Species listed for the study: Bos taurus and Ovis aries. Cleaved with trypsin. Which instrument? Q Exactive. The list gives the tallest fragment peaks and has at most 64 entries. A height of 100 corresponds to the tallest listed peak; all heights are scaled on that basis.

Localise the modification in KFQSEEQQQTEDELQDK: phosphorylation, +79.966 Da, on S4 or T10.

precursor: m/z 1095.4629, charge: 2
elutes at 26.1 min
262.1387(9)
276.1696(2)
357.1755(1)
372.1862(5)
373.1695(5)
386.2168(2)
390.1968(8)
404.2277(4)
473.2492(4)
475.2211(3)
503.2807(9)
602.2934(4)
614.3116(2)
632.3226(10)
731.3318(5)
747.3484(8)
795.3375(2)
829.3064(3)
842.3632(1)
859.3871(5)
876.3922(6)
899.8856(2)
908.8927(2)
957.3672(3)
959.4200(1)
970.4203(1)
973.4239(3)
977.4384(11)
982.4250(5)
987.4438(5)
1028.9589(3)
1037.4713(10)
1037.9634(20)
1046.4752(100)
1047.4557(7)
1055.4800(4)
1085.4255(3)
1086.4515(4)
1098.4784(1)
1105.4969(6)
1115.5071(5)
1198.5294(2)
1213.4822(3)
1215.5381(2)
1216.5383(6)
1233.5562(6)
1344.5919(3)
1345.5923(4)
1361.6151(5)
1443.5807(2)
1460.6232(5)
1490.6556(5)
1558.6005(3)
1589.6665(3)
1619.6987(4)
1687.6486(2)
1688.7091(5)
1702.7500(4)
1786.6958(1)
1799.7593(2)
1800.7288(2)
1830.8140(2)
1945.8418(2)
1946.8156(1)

With the modification at S4, the peptide reads KFQS[Phospho]EEQQQTEDELQDK. y8 at 977.4384, y9 at 1105.4969 and y10 at 1233.5562 will fit S4 but will not fit T10.

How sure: 99%
Fragment matches:
m/z 1046.4752: parent-H3PO4++
m/z 977.4384: y8
m/z 632.3226: y5
m/z 262.1387: y2
m/z 503.2807: y4
m/z 747.3484: y6
m/z 390.1968: y3
m/z 1105.4969: y9
m/z 1233.5562: y10
m/z 876.3922: y7
m/z 1688.7091: y14-H3PO4
m/z 1460.6232: b12-H3PO4
m/z 859.3871: b7-H3PO4
m/z 1361.6151: y11
m/z 373.1695: y3-NH3
m/z 731.3318: b6-H3PO4
m/z 987.4438: b8-H3PO4
m/z 1490.6556: y12
m/z 982.4250: y16-H3PO4++
m/z 1115.5071: b9-H3PO4
m/z 372.1862: y3-H2O
m/z 602.2934: b5-H3PO4
m/z 404.2277: b3
m/z 1086.4515: parent-H2O++
m/z 1702.7500: b14-H3PO4
m/z 473.2492: b4-H3PO4
m/z 1345.5923: b11-H3PO4
m/z 1619.6987: y13
m/z 829.3064: b6
m/z 1589.6665: b13-H3PO4
m/z 1344.5919: y11-NH3
m/z 1085.4255: b8
m/z 1213.4822: b9
m/z 957.3672: b7
m/z 1558.6005: b12
m/z 973.4239: b16-H3PO4++
m/z 1443.5807: b11
m/z 1800.7288: b14
m/z 386.2168: b3-H2O
m/z 276.1696: b2
m/z 1830.8140: b15-H3PO4
m/z 908.8927: y15-H3PO4++
m/z 614.3116: y5-H2O
m/z 1945.8418: b16-H3PO4
m/z 795.3375: b13-H3PO4++
m/z 1215.5381: y10-H2O
m/z 1687.6486: b13
m/z 959.4200: y8-H2O
m/z 1786.6958: y14
m/z 357.1755: internal-LQD